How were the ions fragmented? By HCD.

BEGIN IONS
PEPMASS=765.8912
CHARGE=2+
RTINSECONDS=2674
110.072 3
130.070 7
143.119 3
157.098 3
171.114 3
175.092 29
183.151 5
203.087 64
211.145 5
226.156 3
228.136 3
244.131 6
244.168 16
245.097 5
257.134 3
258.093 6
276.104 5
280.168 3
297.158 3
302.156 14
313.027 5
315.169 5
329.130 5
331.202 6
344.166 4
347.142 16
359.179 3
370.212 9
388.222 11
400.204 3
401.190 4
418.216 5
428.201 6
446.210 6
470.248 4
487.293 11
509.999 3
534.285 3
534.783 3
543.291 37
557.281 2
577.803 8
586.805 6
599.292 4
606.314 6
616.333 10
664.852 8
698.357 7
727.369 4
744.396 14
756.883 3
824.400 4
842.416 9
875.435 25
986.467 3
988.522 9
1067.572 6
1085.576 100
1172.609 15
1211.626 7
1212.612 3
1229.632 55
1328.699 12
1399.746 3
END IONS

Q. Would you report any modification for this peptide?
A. No.

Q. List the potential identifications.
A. MAVGSPLMQEVGSPK
Probability: 99%
Lower-ranked matches: -

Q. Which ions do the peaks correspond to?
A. int AV-CO at 143.119 | int VG at 157.098 | int AV at 171.114 | a2 at 175.092 | int PL-CO at 183.151 | b2 at 203.087 | int PL at 211.145 | y2-H2O at 226.156 | int AVG at 228.136 | int VGS at 244.131 | y2 at 244.168 | b3 at 302.156 | int AVGS at 315.169 | y3 at 331.202 | b4 at 359.179 | y4-H2O at 370.212 | y4 at 388.222 | a5 at 418.216 | b5-H2O at 428.201 | b5 at 446.210 | int PLMQ at 470.248 | y5 at 487.293 | y10-H2O(2+) at 534.285 | y10-NH3(2+) at 534.783 | y10(2+) at 543.291 | y11-H2O(2+) at 577.803 | y11(2+) at 586.805 | int PLMQE at 599.292 | y12-H2O(2+) at 606.314 | y6 at 616.333 | y13(2+) at 664.852 | int PLMQEV at 698.357 | y7-NH3 at 727.369 | y7 at 744.396 | prec-H2O(2+) at 756.883 | y8 at 875.435 | y9 at 988.522 | y10-H2O at 1067.572 | y10 at 1085.576 | y11 at 1172.609 | y12-H2O at 1211.626 | y12-NH3 at 1212.612 | y12 at 1229.632 | y13 at 1328.699 | y14 at 1399.746